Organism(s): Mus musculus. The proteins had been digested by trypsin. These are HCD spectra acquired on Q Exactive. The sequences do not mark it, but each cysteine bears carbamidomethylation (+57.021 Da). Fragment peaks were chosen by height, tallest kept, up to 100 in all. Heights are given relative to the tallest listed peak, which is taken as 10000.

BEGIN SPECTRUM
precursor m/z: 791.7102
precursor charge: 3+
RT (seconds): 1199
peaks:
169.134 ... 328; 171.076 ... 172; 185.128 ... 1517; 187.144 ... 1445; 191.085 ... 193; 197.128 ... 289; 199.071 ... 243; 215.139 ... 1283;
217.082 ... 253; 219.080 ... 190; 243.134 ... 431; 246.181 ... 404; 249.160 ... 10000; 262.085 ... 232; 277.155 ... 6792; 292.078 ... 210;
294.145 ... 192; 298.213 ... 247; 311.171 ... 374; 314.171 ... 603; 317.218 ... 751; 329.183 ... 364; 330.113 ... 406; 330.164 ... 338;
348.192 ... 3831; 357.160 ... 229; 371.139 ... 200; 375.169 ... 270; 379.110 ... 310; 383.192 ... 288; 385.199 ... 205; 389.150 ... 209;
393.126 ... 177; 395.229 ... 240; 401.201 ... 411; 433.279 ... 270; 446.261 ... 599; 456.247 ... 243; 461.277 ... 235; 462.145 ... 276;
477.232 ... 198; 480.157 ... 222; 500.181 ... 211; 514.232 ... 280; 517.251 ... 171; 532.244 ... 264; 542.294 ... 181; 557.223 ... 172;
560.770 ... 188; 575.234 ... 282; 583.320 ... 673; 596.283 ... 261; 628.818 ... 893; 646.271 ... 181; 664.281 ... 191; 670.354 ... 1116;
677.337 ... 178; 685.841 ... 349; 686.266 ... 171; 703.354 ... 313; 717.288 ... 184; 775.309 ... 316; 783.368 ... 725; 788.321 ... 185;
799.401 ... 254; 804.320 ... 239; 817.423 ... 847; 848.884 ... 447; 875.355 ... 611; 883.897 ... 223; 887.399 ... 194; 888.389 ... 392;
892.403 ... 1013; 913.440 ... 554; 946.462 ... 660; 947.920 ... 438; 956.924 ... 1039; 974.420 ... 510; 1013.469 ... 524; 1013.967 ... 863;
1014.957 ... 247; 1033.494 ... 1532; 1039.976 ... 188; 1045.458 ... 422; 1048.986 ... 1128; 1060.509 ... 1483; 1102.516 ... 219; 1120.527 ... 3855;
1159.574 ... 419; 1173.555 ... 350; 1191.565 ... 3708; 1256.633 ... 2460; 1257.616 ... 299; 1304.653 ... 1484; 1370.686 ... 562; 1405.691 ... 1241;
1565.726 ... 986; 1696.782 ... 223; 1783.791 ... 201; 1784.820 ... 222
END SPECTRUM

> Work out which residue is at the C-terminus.
Lysine (K)

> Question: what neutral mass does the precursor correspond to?
It comes to 2372.109 Da, via (m/z − 1.00728) × 3.

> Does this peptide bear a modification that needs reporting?
The answer is no.

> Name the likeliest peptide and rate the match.
YLALESMCTLASSEFSHEAVK
Estimated probability: 99%
Alternatives: nothing close

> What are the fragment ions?
185.128 [internal LA], 187.144 [internal TL-CO], 191.085 [internal SM-CO], 197.128 [internal TL-H2O], 199.071 [internal ES-H2O], 215.139 [internal TL], 217.082 [internal ES], 219.080 [internal SM], 243.134 [internal LE], 246.181 [y2], 249.160 [a2], 262.085 [internal CT], 277.155 [b2], 292.078 [internal MC], 298.213 [internal LAL], 314.171 [internal ALE], 317.218 [y3], 330.164 [internal LES], 348.192 [b3], 357.160 [internal CTL-H2O], 375.169 [internal CTL], 379.110 [internal SMC], 393.126 [internal MCT], 401.201 [internal ALES], 433.279 [a4], 446.261 [y4], 461.277 [b4], 480.157 [internal SMCT], 517.251 [y9++], 560.770 [y10++], 583.320 [y5], 596.283 [y11++], 670.354 [y6], 703.354 [y13++], 783.368 [y14++], 817.423 [y7], 848.884 [y15++], 883.897 [y16-NH3++], 892.403 [y16++], 946.462 [y8], 947.920 [y17-H2O++], 956.924 [y17++], 1013.469 [y18++], 1013.967 [y18++ 13C], 1033.494 [y9], 1039.976 [y19-H2O++], 1048.986 [y19++], 1102.516 [y10-H2O], 1120.527 [y10], 1173.555 [y11-H2O], 1191.565 [y11], 1304.653 [y12], 1405.691 [y13], 1565.726 [y14], 1783.791 [y16]

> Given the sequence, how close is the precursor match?
m/z (calc) = 791.7082; error = +2.5 ppm.

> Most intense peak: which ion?
Assignment for m/z 249.160: a2, i.e. the first 2 residues (YL), charge 1+, minus CO.

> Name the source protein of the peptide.
AP-2 complex subunit alpha-1 (Ap2a1, P17426), residues 347 to 367; the same sequence is also encoded elsewhere (other genes: 1).